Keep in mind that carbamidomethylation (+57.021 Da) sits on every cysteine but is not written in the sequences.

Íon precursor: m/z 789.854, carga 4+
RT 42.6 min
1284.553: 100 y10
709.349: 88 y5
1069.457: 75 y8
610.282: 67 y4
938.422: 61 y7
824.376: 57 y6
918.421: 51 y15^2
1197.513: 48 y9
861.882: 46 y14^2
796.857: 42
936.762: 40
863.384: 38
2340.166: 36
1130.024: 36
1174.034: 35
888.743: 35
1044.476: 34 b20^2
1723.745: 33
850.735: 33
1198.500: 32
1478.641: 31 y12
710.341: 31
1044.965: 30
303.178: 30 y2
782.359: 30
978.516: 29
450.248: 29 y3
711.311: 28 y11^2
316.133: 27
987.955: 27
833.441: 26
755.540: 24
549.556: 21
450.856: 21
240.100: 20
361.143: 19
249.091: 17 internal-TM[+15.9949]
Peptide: TTM[+15.9949]GSDGFSGLNHIMIGHSQMNDVCFQR
Confidence in the match: 0.80
Runners-up: TTMGSDGFSGLNHIM[+15.9949]IGHSQMNDVCFQR, probability 0.05
Organism: Influenza B
Neutral mass: 3155.387 Da

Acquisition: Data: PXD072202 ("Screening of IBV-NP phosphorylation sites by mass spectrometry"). The study's record names Influenza B virus and Influenza B virus (B/Yamanashi/61/2008). Cleaved with trypsin. MS instrument: Q Exactive.